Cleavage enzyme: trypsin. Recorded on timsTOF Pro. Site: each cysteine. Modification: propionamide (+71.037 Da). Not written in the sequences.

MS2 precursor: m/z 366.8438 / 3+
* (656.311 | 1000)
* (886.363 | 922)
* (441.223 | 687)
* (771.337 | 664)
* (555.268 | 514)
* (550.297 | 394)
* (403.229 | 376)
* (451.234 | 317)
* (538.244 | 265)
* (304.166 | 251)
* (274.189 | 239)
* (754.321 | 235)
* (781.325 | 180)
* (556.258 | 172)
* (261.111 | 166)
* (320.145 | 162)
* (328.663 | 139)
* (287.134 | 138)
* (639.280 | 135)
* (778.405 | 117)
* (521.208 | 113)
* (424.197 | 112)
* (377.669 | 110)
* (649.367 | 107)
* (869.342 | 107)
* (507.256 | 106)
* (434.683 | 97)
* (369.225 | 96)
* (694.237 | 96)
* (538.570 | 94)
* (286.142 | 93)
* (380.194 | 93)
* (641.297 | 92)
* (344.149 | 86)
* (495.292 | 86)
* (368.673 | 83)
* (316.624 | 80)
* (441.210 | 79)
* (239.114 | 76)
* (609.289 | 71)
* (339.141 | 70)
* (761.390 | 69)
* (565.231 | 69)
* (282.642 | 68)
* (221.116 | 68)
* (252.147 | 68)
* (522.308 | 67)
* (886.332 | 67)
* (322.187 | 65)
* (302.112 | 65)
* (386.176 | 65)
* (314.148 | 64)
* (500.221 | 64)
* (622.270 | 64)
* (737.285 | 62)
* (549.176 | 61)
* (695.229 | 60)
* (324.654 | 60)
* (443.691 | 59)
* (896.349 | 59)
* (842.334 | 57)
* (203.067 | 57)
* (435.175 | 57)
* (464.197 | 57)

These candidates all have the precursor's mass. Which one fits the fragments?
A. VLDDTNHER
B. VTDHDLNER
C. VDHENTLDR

A, which is VLDDTNHER. Matched b and y ions: 10 for A, 2 for B and 2 for C.

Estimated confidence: 0.99
Identified fragments:
656.311: y5+
886.363: y7+
441.223: y3+
771.337: y6+
555.268: y4+
538.244: y4-NH3+
304.166: y2+
754.321: y6-NH3+
320.145: y5-NH3++
328.663: y5++
287.134: y2-NH3+
639.280: y5-NH3+
424.197: y3-NH3+
377.669: y6-NH3++
869.342: y7-NH3+
434.683: y7-H2O++
344.149: int(LDD)
221.116: y3++
386.176: y6++
443.691: y7++
435.175: y7-NH3++